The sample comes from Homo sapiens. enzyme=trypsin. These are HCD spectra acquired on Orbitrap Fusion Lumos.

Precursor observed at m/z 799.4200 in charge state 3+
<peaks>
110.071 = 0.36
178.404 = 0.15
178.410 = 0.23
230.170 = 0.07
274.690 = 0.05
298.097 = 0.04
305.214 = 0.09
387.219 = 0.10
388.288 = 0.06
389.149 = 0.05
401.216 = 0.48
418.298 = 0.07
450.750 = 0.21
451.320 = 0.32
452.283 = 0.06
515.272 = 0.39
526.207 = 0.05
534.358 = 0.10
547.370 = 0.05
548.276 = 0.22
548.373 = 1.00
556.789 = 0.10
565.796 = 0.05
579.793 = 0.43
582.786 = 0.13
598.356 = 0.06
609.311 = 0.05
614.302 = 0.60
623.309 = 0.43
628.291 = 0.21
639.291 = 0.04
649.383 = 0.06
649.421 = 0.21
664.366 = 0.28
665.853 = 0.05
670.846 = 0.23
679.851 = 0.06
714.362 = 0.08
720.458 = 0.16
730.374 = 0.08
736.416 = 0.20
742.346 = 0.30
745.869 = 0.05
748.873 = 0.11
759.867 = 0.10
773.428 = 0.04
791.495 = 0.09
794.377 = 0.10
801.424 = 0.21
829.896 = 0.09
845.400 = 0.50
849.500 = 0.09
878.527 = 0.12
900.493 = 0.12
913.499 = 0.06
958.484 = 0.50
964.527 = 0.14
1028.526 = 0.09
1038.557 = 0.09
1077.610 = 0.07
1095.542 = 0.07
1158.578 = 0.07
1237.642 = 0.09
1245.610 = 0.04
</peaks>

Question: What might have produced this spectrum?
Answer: (tmtpro)-IMDHVEESLC(cam)SAATPK(tmtpro), probability 0.99

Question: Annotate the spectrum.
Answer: 451.320 -> y1 +K(tmtpro), 548.373 -> y2 +P, 274.690 -> y2++, 649.421 -> y3 +T, 720.458 -> y4 +A, 791.495 -> y5 +A, 878.527 -> y6 +S, 1038.557 -> y7 +C(cam), 418.298 -> b1 +(tmtpro)-I, 664.366 -> b3 +MD, 801.424 -> b4 +H, 401.216 -> b4++, 900.493 -> b5 +V, 450.750 -> b5++, 515.272 -> b6++ +E, 1158.578 -> b7 +E, 579.793 -> b7++, 1245.610 -> b8 +S, 623.309 -> b8++, 679.851 -> b9++ +L, 759.867 -> b10++ +C(cam), 614.302 -> b8-H2O++, 670.846 -> b9-H2O++, 794.377 -> b11-H2O++, 829.896 -> b12-H2O++, 773.428 -> a4, 110.071 -> Imm-H, 305.214 -> cleaved tag
Likely co-fragmented peptide: (tmtpro)-FYDDLHC(cam)IDISDM(ox)K(tmtpro) [z=3] - 598.356 -> y2, 730.374 -> b3, 845.400 -> b4, 913.499 -> y5, 958.484 -> b5, 1028.526 -> y6, 1095.542 -> b6